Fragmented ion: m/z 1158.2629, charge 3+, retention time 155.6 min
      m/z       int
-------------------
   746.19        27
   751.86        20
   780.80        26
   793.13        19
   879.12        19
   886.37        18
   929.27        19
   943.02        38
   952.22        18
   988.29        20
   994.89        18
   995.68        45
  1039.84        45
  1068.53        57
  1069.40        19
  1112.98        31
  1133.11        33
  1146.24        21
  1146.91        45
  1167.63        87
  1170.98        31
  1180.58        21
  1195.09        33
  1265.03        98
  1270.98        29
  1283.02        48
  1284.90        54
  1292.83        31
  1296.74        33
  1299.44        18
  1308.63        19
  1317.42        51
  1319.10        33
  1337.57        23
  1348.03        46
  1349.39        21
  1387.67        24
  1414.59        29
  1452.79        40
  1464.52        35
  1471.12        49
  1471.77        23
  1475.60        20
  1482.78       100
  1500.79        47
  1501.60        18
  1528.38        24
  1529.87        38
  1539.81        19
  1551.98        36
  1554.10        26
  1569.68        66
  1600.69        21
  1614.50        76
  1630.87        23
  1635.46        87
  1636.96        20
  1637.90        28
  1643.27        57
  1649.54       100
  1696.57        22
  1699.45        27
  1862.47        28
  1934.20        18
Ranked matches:
1. (tmt)-TPQGPVSATVEVSSPTGFAQSQVLEDVSQAAR 0.90
Mods: a TMT 6/10/11-plex tag on the N-terminus
Formula: C146[13C]4H243N40[15N]O53
Monoisotopic mass: 3471.7684 Da
Mass error: -0.5 ppm
Cleavages seen: 9 of 31
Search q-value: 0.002
Source protein: Synemin (SYNM, O15061)
Residues: 1094-1125
Residues the ladder does not order: T1-T9, S14-V23, L24-E25, D26-V27, S28-A30, A31-R32
What each peak is: 746.19 is y7 | 988.29 is y9 | 1039.84 is y20^2+ | 1068.53 is b9 | 1069.40 is b9 isotope | 1167.63 is b10 | 1296.74 is b11 | 1471.12 is b27^2+ | 1482.78 is b13 | 1569.68 is b14 or b29-H2O^2+ | 1614.50 is b30^2+ | 1630.87 is y15-H2O

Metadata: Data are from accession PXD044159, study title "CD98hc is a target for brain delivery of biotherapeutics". Sample from Homo sapiens. Peptides were produced with trypsin as the protease. The instrument was Orbitrap Fusion, and the fragmentation method was CID. Fragments were measured at unit resolution, so match them within 0.5 m/z.